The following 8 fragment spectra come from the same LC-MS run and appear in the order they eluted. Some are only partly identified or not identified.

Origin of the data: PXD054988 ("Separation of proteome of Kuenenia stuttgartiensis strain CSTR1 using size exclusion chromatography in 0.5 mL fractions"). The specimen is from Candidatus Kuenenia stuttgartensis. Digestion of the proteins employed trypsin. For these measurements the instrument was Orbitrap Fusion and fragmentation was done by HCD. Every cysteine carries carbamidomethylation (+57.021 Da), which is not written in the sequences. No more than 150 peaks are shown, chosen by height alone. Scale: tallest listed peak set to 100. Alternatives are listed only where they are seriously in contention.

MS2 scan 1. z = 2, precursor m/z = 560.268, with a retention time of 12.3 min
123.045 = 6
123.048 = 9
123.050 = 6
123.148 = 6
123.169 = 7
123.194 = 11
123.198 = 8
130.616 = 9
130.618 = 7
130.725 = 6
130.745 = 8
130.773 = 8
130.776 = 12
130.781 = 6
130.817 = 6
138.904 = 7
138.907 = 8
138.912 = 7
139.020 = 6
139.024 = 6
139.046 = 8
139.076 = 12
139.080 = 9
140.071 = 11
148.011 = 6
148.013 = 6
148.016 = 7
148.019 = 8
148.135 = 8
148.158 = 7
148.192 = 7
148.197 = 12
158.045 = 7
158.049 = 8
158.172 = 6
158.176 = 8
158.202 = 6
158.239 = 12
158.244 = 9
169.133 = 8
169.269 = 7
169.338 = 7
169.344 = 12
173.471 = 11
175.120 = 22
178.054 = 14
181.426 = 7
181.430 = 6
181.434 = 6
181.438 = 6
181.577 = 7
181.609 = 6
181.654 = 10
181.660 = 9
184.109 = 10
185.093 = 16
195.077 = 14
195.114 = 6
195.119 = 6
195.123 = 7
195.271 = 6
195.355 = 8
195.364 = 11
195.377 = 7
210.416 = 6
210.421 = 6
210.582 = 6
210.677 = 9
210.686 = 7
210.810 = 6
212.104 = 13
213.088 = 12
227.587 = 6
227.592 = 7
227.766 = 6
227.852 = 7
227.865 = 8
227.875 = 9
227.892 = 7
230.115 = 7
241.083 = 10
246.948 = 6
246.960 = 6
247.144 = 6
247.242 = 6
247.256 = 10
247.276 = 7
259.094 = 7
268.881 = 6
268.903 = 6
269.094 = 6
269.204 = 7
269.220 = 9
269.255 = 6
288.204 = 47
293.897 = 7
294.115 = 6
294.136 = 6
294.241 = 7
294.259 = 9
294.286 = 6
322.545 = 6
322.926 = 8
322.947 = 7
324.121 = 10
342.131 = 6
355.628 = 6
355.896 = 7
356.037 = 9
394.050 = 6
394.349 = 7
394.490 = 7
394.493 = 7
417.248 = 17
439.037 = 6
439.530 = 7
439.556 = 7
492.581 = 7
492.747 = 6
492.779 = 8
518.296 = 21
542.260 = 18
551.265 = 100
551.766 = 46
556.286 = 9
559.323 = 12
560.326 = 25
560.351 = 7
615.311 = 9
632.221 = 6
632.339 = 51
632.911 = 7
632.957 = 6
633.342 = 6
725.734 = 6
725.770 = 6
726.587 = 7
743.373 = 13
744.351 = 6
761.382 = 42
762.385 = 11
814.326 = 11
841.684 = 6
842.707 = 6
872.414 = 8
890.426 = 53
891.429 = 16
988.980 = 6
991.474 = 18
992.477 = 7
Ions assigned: 175.120 [y1], 288.204 [y2], 417.248 [y3], 518.296 [y4], 632.339 [y5], 761.382 [y6], 890.426 [y7], 991.474 [y8], 230.115 [b2], 615.311 [y5-NH3], 743.373 [y6-H2O], 744.351 [y6-NH3], 872.414 [y7-H2O], 212.104 [b2-H2O], 213.088 [b2-NH3], 342.131 [b3-NH3], 814.326 [b7-H2O], 551.265 [precursor-H2O 2+], 551.766 [precursor-H2O 2+ iso1], 633.342 [y5 iso1], 762.385 [y6 iso1], 891.429 [y7 iso1], 992.477 [y8 iso1]
Ranking:
* QTEENTEIR (high)
Monoisotopic mass: 1118.5204 Da
Share of listed intensity explained: 36%
Cleavages seen: 8 of 8

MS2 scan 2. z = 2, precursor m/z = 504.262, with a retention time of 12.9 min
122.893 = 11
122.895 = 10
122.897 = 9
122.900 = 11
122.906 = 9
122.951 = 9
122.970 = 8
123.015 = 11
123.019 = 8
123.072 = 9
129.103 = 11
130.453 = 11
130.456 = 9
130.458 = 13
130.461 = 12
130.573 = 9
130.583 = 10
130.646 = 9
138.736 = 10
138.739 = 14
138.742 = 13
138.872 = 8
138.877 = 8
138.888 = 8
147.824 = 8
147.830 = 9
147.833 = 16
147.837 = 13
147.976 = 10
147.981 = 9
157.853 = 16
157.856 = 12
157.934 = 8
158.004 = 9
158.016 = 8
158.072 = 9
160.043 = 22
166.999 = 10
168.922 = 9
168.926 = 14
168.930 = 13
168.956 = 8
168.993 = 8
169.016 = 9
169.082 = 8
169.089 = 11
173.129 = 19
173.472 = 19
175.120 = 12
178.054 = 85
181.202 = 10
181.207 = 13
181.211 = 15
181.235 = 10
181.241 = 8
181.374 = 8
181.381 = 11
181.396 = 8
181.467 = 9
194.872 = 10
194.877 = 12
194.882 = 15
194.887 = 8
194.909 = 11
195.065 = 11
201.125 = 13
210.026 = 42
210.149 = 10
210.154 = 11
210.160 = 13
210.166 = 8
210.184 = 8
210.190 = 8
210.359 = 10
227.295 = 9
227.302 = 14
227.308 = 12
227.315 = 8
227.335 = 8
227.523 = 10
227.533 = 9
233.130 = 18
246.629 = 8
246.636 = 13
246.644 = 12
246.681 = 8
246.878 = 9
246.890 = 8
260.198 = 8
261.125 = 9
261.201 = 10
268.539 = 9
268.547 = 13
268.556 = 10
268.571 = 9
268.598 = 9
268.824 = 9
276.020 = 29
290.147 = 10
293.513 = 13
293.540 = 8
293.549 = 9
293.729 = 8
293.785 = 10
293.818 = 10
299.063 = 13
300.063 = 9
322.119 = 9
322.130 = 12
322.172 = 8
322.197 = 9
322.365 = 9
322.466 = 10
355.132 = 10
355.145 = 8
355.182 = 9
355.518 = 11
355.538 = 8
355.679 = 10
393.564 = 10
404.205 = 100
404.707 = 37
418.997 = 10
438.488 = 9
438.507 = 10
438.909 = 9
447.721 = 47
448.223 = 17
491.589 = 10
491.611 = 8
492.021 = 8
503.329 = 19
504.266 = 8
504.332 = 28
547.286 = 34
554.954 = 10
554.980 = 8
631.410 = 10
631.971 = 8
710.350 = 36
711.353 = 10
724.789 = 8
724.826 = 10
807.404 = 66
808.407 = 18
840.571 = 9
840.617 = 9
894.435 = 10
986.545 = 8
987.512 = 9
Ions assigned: 175.120 [y1], 710.350 [y5], 355.679 [y5 2+], 807.404 [y6], 404.205 [y6 2+], 894.435 [y7], 447.721 [y7 2+], 201.125 [b2], 173.129 [a2], 504.266 [precursor 2+], 404.707 [y6 2+ iso1], 448.223 [y7 2+ iso1], 711.353 [y5 iso1], 808.407 [y6 iso1]
Ranking:
* ISPEDYKR (low)

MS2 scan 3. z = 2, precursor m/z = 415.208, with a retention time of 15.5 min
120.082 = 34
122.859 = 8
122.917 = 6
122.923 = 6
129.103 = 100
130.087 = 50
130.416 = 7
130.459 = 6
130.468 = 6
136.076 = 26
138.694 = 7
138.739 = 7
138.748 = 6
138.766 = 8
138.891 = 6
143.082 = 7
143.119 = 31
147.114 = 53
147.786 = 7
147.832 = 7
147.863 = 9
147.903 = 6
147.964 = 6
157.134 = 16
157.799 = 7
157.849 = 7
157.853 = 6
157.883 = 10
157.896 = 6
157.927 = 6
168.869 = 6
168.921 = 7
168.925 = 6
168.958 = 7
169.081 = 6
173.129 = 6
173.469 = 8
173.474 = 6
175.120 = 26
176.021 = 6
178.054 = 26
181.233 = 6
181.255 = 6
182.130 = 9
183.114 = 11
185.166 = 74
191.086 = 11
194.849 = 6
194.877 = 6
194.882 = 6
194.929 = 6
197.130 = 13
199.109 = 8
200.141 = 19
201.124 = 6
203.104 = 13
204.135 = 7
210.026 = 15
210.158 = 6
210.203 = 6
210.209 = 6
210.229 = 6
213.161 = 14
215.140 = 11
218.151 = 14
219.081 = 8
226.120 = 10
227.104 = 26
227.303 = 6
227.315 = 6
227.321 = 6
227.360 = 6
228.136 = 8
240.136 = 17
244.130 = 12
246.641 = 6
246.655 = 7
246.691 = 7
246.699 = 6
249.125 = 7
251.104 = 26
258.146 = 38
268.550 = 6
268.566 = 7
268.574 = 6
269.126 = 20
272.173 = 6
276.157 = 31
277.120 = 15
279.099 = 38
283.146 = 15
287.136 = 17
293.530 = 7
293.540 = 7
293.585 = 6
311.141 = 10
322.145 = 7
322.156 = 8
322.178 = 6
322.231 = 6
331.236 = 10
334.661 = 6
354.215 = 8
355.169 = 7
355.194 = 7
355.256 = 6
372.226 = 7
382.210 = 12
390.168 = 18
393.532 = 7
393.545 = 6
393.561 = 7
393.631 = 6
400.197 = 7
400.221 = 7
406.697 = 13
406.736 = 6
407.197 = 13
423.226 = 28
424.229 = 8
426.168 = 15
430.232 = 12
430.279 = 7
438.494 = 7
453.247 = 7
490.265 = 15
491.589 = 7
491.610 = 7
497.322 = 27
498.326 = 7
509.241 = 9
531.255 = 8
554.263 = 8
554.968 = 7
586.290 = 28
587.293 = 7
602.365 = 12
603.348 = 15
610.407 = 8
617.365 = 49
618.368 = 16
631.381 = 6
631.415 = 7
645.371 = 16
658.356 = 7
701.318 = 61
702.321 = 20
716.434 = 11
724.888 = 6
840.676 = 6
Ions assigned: nothing assigned
Ranking: unidentified

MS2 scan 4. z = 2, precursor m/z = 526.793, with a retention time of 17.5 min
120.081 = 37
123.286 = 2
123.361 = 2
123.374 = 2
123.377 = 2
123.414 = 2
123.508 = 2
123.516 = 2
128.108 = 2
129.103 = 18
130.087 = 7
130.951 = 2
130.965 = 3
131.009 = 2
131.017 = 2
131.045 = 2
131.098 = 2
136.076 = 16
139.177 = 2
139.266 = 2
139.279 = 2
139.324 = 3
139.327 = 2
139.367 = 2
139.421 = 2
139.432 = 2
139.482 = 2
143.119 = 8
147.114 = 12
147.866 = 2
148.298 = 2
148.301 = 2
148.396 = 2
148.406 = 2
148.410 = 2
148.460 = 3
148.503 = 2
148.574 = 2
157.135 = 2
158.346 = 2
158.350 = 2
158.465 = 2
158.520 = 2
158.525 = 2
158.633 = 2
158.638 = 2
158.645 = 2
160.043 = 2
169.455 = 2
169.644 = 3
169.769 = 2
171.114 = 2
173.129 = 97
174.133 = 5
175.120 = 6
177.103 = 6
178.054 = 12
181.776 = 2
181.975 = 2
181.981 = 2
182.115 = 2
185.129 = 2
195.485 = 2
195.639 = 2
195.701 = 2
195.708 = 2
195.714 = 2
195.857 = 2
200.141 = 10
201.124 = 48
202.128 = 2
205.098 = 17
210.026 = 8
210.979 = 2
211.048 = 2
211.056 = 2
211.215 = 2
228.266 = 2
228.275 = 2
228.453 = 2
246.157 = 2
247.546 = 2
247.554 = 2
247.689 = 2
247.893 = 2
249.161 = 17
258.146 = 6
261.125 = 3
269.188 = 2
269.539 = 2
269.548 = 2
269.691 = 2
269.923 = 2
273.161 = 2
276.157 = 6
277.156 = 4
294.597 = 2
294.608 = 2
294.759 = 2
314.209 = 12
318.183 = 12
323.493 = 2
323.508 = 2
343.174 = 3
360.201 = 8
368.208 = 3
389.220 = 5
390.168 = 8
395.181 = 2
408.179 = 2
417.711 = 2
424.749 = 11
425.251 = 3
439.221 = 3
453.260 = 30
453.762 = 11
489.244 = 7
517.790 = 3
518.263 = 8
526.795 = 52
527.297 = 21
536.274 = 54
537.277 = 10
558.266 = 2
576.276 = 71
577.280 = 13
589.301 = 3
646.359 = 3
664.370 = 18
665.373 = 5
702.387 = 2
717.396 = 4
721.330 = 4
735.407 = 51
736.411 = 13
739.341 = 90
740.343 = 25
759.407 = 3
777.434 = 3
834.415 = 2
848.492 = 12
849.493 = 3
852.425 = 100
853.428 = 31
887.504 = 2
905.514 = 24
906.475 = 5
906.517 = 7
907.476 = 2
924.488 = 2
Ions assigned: 147.114 [y1], 276.157 [y2], 439.221 [y3], 536.274 [y4], 664.370 [y5], 735.407 [y6], 368.208 [y6 2+], 848.492 [y7], 424.749 [y7 2+], 905.514 [y8], 453.260 [y8 2+], 205.098 [b2], 318.183 [b3], 389.220 [b4], 777.434 [b7], 906.475 [b8], 129.103 [y1-H2O], 130.087 [y1-NH3], 258.146 [y2-H2O], 518.263 [y4-H2O], 646.359 [y5-H2O], 717.396 [y6-H2O], 887.504 [y8-H2O], 177.103 [a2], 517.790 [precursor-H2O 2+], 526.795 [precursor 2+], 390.168 [internal PYE], 120.081 [immonium F], 136.076 [immonium Y], 425.251 [y7 2+ iso1], 453.762 [y8 2+ iso1], 527.297 [precursor 2+ iso1], 537.277 [y4 iso1], 665.373 [y5 iso1], 736.411 [y6 iso1], 849.493 [y7 iso1], 906.517 [y8 iso1], 907.476 [b8 iso1]
Ranking:
* FGIAKPYEK (high)
Monoisotopic mass: 1051.5702 Da
Share of listed intensity explained: 40%
Cleavages seen: 8 of 8
Looks chimeric with: SILYSENAR/2 at m/z 526.77, with 175.120 [y1], 201.124 [b2], 246.157 [y2], 314.209 [b3], 360.201 [y3], 489.244 [y4], 576.276 [y5], 739.341 [y6], 852.425 [y7]

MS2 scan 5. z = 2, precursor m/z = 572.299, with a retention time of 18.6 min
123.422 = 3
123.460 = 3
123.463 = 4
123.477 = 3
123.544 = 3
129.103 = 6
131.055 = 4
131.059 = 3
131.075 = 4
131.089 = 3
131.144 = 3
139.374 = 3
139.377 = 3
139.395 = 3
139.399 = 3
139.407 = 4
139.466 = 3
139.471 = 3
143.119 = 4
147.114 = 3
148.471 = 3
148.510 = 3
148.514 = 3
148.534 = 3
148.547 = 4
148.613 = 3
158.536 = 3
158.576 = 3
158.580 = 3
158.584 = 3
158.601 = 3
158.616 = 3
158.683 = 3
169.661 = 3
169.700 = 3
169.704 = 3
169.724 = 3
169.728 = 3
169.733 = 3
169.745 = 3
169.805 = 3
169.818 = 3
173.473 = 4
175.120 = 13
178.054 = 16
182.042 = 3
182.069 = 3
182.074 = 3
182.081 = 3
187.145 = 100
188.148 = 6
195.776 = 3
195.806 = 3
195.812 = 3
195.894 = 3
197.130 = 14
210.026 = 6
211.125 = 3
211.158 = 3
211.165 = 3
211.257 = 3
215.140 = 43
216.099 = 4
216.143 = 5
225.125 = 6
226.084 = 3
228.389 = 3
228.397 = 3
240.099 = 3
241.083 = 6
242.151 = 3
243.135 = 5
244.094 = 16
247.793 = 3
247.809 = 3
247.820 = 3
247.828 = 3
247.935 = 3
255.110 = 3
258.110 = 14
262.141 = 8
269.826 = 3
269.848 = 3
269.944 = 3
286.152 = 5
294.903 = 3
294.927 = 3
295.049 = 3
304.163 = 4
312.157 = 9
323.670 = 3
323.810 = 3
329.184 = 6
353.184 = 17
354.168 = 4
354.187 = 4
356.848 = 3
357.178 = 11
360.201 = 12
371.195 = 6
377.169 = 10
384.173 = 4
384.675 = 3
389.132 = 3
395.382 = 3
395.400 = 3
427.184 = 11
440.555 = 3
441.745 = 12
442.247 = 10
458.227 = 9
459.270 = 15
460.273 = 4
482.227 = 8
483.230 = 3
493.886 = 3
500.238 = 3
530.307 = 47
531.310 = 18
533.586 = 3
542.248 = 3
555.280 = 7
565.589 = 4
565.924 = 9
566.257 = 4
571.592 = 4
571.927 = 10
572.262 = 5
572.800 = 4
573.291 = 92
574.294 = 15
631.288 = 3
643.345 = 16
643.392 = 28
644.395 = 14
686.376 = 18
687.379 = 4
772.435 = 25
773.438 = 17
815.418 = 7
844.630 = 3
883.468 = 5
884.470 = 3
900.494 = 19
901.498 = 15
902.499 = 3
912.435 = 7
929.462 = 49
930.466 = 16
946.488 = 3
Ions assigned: 147.114 [y1], 262.141 [y2], 377.169 [y3], 686.376 [y6], 815.418 [y7], 929.462 [y8], 215.140 [b2], 329.184 [b3], 458.227 [b4], 129.103 [y1-H2O], 555.280 [y5-H2O], 912.435 [y8-NH3], 197.130 [b2-H2O], 312.157 [b3-NH3], 187.145 [a2], 357.178 [internal INE], 427.184 [internal PVDD], 188.148 [a2 iso1], 216.143 [b2 iso1], 687.379 [y6 iso1], 930.466 [y8 iso1]
Ranking:
* TINEIPVDDK (high)
Monoisotopic mass: 1142.5819 Da
Share of listed intensity explained: 30%
Cleavages seen: 6 of 9
Looks chimeric with: EIQEIAVNAR/2 at m/z 571.81, with 175.120 [y1], 243.135 [b2], 360.201 [y3], 371.195 [b3], 459.270 [y4], 500.238 [b4], 530.307 [y5], 643.392 [y6], 772.435 [y7], 900.494 [y8]

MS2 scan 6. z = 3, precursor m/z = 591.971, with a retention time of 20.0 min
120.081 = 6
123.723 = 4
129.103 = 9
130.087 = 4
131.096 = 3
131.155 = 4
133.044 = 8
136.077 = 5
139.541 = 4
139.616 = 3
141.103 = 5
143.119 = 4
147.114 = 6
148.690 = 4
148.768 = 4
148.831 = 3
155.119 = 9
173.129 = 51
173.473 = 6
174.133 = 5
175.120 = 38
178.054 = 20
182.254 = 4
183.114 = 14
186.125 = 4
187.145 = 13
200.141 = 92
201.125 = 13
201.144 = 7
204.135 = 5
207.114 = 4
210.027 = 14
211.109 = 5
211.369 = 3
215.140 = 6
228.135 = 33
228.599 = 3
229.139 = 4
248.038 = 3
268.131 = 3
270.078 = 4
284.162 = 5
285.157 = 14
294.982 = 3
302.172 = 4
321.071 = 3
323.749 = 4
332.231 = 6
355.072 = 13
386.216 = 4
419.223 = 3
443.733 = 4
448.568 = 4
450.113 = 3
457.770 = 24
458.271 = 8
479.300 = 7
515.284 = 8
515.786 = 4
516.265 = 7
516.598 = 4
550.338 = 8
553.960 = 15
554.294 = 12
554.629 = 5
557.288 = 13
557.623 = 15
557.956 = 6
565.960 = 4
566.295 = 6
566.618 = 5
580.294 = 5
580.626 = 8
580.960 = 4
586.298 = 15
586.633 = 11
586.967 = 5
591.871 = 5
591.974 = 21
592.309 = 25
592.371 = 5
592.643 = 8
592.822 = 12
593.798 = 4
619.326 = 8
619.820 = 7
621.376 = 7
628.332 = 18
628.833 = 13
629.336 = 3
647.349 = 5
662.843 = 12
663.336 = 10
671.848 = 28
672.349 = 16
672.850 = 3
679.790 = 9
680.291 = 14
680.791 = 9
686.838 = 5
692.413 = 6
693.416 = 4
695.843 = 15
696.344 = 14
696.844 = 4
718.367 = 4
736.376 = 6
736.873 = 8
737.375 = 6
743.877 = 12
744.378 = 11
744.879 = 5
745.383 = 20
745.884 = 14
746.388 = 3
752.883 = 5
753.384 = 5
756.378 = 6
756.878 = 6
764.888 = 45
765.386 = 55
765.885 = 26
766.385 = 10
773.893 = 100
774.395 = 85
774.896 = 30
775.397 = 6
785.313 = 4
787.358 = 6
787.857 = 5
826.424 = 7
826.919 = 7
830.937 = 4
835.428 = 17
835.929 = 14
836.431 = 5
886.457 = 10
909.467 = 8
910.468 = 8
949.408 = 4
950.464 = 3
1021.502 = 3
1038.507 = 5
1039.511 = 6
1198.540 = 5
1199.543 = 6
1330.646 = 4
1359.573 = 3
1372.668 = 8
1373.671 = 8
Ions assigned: 175.120 [y1], 457.770 [y7 2+], 515.284 [y8 2+], 628.332 [y10 2+], 671.848 [y11 2+], 745.383 [y12 2+], 773.893 [y13 2+], 516.265 [y13 3+], 553.960 [y14 3+], 228.135 [b2], 285.157 [b3], 619.326 [y10-H2O 2+], 619.820 [y10-NH3 2+], 662.843 [y11-H2O 2+], 663.336 [y11-NH3 2+], 736.376 [y12-H2O 2+], 736.873 [y12-NH3 2+], 764.888 [y13-H2O 2+], 765.386 [y13-NH3 2+], 211.109 [b2-NH3], 268.131 [b3-NH3], 1199.543 [b11-NH3], 200.141 [a2], 586.298 [precursor-NH3 3+], 591.974 [precursor 3+], 120.081 [immonium F], 201.144 [a2 iso1], 229.139 [b2 iso1], 458.271 [y7 2+ iso1], 515.786 [y8 2+ iso1], 516.598 [y13 3+ iso1], 554.294 [y14 3+ iso1], 554.629 [y14 3+ iso2], 586.633 [precursor-NH3 3+ iso1], 586.967 [precursor-NH3 3+ iso2], 592.309 [precursor 3+ iso1], 592.643 [precursor 3+ iso2], 628.833 [y10 2+ iso1], 629.336 [y10 2+ iso2], 672.349 [y11 2+ iso1], 672.850 [y11 2+ iso2], 737.375 [y12-NH3 2+ iso1], 745.884 [y12 2+ iso1], 746.388 [y12 2+ iso2], 765.885 [y13-NH3 2+ iso1], 766.385 [y13-NH3 2+ iso2], 774.395 [y13 2+ iso1], 774.896 [y13 2+ iso2], 775.397 [y13 2+ iso3]
Ranking:
* NLGFSPEDRAENIRR (fairly high)
Monoisotopic mass: 1772.8918 Da
Share of listed intensity explained: 57%
Cleavages seen: 8 of 14

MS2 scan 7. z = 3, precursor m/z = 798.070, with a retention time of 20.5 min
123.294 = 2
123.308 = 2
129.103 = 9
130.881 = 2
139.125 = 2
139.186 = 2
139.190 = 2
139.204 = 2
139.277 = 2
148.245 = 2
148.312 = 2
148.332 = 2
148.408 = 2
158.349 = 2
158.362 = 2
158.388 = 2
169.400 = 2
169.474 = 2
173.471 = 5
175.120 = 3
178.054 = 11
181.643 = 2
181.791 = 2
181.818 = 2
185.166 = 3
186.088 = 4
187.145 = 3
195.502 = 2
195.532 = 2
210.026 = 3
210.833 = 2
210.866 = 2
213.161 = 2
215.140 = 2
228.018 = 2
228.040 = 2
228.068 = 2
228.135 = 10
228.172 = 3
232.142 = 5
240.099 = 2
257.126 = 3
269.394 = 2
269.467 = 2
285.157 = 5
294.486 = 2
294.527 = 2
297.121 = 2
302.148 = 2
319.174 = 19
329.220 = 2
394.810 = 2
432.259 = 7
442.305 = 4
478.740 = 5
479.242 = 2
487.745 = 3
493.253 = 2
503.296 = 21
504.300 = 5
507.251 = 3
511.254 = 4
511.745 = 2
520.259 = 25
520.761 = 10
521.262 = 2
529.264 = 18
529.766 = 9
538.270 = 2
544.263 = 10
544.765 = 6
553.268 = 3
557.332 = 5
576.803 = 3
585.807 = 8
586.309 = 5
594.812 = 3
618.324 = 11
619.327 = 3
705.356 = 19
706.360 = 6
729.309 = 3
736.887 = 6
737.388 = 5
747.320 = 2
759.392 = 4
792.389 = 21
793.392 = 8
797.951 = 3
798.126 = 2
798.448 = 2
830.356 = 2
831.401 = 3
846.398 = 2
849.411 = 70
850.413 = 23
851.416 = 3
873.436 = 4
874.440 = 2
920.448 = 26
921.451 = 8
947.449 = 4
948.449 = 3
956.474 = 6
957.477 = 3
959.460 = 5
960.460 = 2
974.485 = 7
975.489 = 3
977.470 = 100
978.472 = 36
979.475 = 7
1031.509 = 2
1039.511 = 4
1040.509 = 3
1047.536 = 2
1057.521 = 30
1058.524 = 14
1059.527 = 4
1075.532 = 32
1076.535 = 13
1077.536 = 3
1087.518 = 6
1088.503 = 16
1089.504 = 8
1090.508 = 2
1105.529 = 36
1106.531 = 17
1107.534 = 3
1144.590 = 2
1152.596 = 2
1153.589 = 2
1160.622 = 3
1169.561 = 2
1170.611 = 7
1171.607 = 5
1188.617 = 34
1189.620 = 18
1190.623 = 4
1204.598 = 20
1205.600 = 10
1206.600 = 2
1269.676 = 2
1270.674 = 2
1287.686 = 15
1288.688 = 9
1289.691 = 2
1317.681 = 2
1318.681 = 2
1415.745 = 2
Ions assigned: 175.120 [y1], 232.142 [y2], 319.174 [y3], 432.259 [y4], 503.296 [y5], 618.324 [y6], 705.356 [y7], 792.389 [y8], 849.411 [y9], 920.448 [y10], 977.470 [y11], 1105.529 [y12], 553.268 [y12 2+], 1204.598 [y13], 1317.681 [y14], 228.172 [b2], 329.220 [b3], 442.305 [b4], 557.332 [b5], 759.392 [b7], 873.436 [b8], 974.485 [b9], 487.745 [b9 2+], 1075.532 [b10], 538.270 [b10 2+], 1188.617 [b11], 594.812 [b11 2+], 1287.686 [b12], 1415.745 [b13], 736.887 [b14 2+], 302.148 [y3-NH3], 831.401 [y9-H2O], 959.460 [y11-H2O], 1087.518 [y12-H2O], 1088.503 [y12-NH3], 544.263 [y12-H2O 2+], 956.474 [b9-H2O], 478.740 [b9-H2O 2+], 1057.521 [b10-H2O], 529.264 [b10-H2O 2+], 1170.611 [b11-H2O], 585.807 [b11-H2O 2+], 1269.676 [b12-H2O], 1047.536 [a10], 1160.622 [a11], 185.166 [internal IV-CO], 186.088 [internal QG], 187.145 [internal TI-CO], 213.161 [internal IV], 215.140 [internal TI], 228.135 [internal VQ], 257.126 [internal QGA], 285.157 [internal VQG], 479.242 [b9-H2O 2+ iso1], 504.300 [y5 iso1], 529.766 [b10-H2O 2+ iso1], 544.765 [y12-H2O 2+ iso1], 586.309 [b11-H2O 2+ iso1], 619.327 [y6 iso1], 706.360 [y7 iso1], 737.388 [b14 2+ iso1], 793.392 [y8 iso1], 850.413 [y9 iso1], 851.416 [y9 iso2], 874.440 [b8 iso1], 921.451 [y10 iso1], 957.477 [b9-H2O iso1], 960.460 [y11-H2O iso1], 975.489 [b9 iso1], 978.472 [y11 iso1], 979.475 [y11 iso2], 1058.524 [b10-H2O iso1], 1059.527 [b10-H2O iso2], 1076.535 [b10 iso1], 1077.536 [b10 iso2], 1089.504 [y12-NH3 iso1], 1090.508 [y12-NH3 iso2], 1106.531 [y12 iso1], 1107.534 [y12 iso2], 1171.607 [b11-H2O iso1], 1189.620 [b11 iso1], 1190.623 [b11 iso2], 1205.600 [y13 iso1], 1206.600 [y13 iso2], 1270.674 [b12-H2O iso1], 1288.688 [b12 iso1], 1289.691 [b12 iso2], 1318.681 [y14 iso1]
Ranking:
* KVTIDSDNTTIVQGAGSSDAISGR (high)
Monoisotopic mass: 2391.1878 Da
Share of listed intensity explained: 83%
Cleavages seen: 21 of 23

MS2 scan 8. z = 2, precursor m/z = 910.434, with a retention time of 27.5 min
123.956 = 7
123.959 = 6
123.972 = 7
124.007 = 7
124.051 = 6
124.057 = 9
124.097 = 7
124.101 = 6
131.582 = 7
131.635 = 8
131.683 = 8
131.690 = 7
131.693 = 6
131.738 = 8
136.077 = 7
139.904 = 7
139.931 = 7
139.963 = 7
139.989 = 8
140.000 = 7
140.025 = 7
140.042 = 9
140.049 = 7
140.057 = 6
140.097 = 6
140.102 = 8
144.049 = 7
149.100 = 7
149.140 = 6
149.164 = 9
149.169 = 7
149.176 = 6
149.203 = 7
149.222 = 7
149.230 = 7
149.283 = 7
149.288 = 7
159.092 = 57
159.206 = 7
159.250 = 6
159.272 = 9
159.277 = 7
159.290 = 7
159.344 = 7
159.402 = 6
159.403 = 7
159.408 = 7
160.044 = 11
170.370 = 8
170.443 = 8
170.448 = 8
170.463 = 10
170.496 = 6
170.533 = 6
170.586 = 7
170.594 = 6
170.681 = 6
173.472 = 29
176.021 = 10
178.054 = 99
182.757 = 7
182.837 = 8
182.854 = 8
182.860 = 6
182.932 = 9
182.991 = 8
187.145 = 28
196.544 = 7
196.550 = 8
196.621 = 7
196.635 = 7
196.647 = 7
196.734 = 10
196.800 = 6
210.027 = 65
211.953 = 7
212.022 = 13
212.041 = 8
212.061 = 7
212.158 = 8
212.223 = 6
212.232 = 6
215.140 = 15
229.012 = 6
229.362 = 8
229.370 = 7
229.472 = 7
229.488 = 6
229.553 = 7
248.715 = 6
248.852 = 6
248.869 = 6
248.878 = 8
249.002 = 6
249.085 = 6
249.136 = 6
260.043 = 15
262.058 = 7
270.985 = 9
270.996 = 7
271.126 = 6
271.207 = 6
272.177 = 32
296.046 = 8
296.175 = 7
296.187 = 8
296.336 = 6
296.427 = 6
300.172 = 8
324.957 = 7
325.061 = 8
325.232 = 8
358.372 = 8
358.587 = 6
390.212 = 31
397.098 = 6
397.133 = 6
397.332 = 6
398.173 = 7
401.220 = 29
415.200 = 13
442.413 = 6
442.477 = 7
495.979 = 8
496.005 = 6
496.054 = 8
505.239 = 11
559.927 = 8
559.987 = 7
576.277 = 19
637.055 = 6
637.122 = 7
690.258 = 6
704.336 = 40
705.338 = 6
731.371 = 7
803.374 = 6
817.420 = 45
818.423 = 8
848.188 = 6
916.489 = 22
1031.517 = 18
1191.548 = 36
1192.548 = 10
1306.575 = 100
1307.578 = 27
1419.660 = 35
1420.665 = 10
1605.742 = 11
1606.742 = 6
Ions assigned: 390.212 [y4], 505.239 [y5], 576.277 [y6], 704.336 [y7], 817.420 [y8], 916.489 [y9], 1031.517 [y10], 1191.548 [y11], 1306.575 [y12], 1419.660 [y13], 1605.742 [y14], 803.374 [y14 2+], 215.140 [b2], 401.220 [b3], 187.145 [a2], 415.200 [internal WID], 159.092 [immonium W], 705.338 [y7 iso1], 818.423 [y8 iso1], 1192.548 [y11 iso1], 1307.578 [y12 iso1], 1420.665 [y13 iso1], 1606.742 [y14 iso1]
Ranking:
* TIWIDCDVIQADGGTR (high)
Monoisotopic mass: 1818.8570 Da
Share of listed intensity explained: 34%
Cleavages seen: 11 of 15